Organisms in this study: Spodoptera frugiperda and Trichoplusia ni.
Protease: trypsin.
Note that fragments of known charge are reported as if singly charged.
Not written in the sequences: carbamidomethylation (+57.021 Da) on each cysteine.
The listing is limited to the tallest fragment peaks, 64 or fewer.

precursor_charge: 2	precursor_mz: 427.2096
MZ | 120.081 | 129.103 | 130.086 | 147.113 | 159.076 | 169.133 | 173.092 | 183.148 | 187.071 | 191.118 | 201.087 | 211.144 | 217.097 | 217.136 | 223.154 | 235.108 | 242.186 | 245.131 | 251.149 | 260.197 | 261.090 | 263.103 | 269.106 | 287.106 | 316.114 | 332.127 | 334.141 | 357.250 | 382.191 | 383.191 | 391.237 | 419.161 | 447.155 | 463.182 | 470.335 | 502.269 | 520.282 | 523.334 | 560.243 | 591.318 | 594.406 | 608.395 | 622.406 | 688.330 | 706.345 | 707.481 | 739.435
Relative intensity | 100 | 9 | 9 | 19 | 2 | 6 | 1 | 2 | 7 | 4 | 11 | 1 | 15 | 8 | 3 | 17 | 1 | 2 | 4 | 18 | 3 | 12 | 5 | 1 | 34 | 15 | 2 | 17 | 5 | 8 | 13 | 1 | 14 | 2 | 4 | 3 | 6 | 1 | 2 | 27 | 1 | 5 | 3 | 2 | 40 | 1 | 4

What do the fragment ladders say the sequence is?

The 2+ precursor at m/z 427.2096 corresponds to a neutral mass of 852.405 Da.

y series, read from the C-terminus, starting from water plus a proton (19.018):
y1 147.113: +128.095 = K
y2 260.197: +113.084 = L/I
y3 391.237: +131.040 = M
y4 520.282: +129.045 = E
y5 591.318: +71.036 = A
y6 706.345: +115.027 = D
Mass difference, last y ion to MH+: 147.07 = F

b ladder, read from the N-terminal end, beginning with a proton (1.007):
b2 263.103: +262.096 = perhaps D + F, or M + M (order unknown)
b3 334.141: +71.038 = A
b4 463.182: +129.041 = E
MH+ - H2O - last b ion: 372.22 = an unresolved gap

Sequence matched: FDAEMIK (theoretical mass 852.405 Da). The ladders do not distinguish L from I.

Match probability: 99%
Annotation: 120.081 [imm(F)]; 129.103 [y1-H2O]; 130.086 [y1-NH3]; 147.113 [y1]; 159.076 [int(DA-CO)]; 173.092 [int(AE-CO)]; 187.071 [int(DA)]; 201.087 [int(AE)]; 217.136 [int(MI-CO)]; 235.108 [a2]; 242.186 [y2-H2O]; 245.131 [int(MI)]; 260.197 [y2]; 261.090 [int(EM)]; 263.103 [b2]; 316.114 [int(DAE)]; 332.127 [int(AEM)]; 334.141 [b3]; 391.237 [y3]; 447.155 [int(DAEM)]; 463.182 [b4]; 502.269 [y4-H2O]; 520.282 [y4]; 591.318 [y5]; 688.330 [y6-H2O]; 706.345 [y6]